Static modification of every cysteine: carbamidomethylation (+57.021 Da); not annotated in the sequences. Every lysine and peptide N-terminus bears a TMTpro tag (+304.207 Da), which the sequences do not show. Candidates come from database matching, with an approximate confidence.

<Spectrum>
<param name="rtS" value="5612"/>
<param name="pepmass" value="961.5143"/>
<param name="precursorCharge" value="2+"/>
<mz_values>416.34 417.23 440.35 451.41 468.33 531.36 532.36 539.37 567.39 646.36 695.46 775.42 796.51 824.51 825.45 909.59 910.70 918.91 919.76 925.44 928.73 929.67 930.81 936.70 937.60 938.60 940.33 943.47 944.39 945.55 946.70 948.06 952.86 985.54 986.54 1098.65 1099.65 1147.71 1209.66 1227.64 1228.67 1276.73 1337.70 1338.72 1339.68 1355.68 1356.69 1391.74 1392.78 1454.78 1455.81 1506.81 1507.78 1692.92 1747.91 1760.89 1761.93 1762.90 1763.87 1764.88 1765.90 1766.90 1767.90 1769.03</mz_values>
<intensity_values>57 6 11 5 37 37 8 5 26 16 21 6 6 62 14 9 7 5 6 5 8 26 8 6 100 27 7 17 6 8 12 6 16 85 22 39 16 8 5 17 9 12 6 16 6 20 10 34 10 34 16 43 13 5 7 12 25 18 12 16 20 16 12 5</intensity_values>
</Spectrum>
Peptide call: YVQELPLEDDGALR (firm)
Mass error: +1.2 ppm
Bonds covered: 10 of 13
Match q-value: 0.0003
From protein: von Willebrand factor A domain-containing protein 5A (Vwa5al1, D4A1U8)
Position in protein: 246-259
Species: Rattus norvegicus
Neutral mass: 1921.014 Da
Stretches of unproven order: P6-L7, G11-L13
Fragment ions: y4 (416.34) | y5 (531.36) | y6 (646.36) | y7 (775.42) | y9 (985.54) | y10 (1098.65) | y11 (1227.64) | y12 (1355.68) | y13 (1454.78) | b1 (468.33) | b2 (567.39) | b3 (695.46) | b4 (824.51) | b5 (937.60) | b7 (1147.71) | b8 (1276.73) | b9 (1391.74) | b10 (1506.81) | b13 (1747.91) | y11-H2O (1209.66) | y12-H2O (1337.70) | y12-NH3 (1338.72) | b5-H2O (919.76) | a1 (440.35) | a2 (539.37) | a4 (796.51) | a5 (909.59) | parent-H2O++ (952.86) | y4 isotope (417.23) | y5 isotope (532.36) | b4 isotope (825.45) | b5 isotope (938.60) | y9 isotope (986.54) | y10 isotope (1099.65) | y11 isotope (1228.67) | y12-NH3 isotope (1339.68) | y12 isotope (1356.69) | b9 isotope (1392.78) | y13 isotope (1455.81) | b10 isotope (1507.78)

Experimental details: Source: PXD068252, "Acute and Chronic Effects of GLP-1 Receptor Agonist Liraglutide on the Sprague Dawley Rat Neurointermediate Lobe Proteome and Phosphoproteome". Taxon: Rattus norvegicus. Sample conditions: material: neurointermediate lobe of pituitary; strain: Sprague Dawley; fraction: 12. Cleavage enzyme: trypsin. For these measurements the instrument was Orbitrap Fusion Lumos and fragmentation was done by CID. Fragments were measured at unit resolution, so match them within 0.5 m/z.